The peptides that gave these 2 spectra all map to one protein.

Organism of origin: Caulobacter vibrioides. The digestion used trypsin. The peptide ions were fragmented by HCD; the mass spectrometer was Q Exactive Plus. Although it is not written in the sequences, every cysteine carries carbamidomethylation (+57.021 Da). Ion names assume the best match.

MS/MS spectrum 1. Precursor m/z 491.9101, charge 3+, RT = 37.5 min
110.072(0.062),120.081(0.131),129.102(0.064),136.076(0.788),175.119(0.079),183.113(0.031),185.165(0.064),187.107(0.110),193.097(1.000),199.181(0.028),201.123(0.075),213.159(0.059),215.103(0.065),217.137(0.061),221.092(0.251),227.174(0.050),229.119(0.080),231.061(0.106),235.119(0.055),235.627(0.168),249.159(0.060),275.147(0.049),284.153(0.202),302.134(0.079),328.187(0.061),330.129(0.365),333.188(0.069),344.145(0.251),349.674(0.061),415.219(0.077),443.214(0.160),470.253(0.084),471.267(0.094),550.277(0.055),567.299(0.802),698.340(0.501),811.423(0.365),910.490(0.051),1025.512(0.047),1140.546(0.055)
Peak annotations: 175.119 [y1]; 333.188 [y3]; 235.627 [y4++]; 567.299 [y5]; 284.153 [y5++]; 698.340 [y6]; 349.674 [y6++]; 811.423 [y7]; 910.490 [y8]; 1025.512 [y9]; 1140.546 [y10]; 221.092 [b2]; 550.277 [y5-NH3]; 275.147 [y5-H2O++]; 193.097 [a2]; 185.165 [internal-VI-CO]; 187.107 [internal-DV-CO]; 201.123 [internal-ID-CO]; 213.159 [internal-VI]; 215.103 [internal-DV]; 229.119 [internal-ID]; 231.061 [internal-DD]; 235.119 [internal-PH]; 328.187 [internal-DVI]; 330.129 [internal-DDV]; 344.145 [internal-IDD]; 443.214 [internal-IDDV]; 110.072 [immonium H]; 136.076 [immonium Y]
Candidate peptides:
#1 GYIDDVIMPHGTR: 99%

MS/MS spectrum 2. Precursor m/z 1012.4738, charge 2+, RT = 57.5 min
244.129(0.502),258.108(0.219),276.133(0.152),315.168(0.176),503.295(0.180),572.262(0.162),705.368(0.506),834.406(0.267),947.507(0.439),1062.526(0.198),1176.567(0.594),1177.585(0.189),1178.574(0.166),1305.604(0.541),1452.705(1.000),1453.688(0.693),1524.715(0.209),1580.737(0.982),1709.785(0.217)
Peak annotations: 503.295 [y4]; 705.368 [y6]; 834.406 [y7]; 947.507 [y8]; 1062.526 [y9]; 1176.567 [y10]; 1305.604 [y11]; 1452.705 [y12]; 1580.737 [y14]; 1709.785 [y15]; 244.129 [b3]; 315.168 [b4]; 572.262 [b7]; 258.108 [internal-AEG]; 276.133 [internal-GAF]
Candidate peptides:
#1 SGVAEGAFENDLEAMTQVR: 99%

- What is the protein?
  Propionyl-CoA carboxylase beta chain (CCNA_02054, A0A0H3CB02).

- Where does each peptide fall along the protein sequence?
  SGVAEGAFENDLEAMTQVR (221-239), GYIDDVIMPHGTR (471-483).

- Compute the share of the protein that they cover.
  32 of the 510 residues, or 6%.